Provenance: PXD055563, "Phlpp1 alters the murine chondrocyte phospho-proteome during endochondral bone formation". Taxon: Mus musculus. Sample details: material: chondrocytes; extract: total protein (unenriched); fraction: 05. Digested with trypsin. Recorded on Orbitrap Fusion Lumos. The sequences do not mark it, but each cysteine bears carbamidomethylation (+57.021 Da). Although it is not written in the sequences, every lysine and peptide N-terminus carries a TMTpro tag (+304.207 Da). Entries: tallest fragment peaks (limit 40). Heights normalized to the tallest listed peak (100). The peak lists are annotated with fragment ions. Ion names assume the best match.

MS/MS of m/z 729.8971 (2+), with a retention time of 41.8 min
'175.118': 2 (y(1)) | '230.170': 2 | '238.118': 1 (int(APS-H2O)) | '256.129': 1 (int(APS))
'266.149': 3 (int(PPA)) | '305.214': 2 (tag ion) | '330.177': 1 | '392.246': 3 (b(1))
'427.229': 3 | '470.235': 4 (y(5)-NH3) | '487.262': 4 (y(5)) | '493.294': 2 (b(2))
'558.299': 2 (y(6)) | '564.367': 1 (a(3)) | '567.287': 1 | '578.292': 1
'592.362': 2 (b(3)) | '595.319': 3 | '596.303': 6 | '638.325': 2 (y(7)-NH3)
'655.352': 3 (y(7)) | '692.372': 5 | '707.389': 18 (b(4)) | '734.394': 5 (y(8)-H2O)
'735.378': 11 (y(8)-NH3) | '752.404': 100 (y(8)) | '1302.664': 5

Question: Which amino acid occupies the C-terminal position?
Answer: Arginine (R)

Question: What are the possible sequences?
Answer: STVDPPAPSAGR [0.99]

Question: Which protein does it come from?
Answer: T-complex protein 1 subunit eta (Cct7, P80313), residues 525 to 536.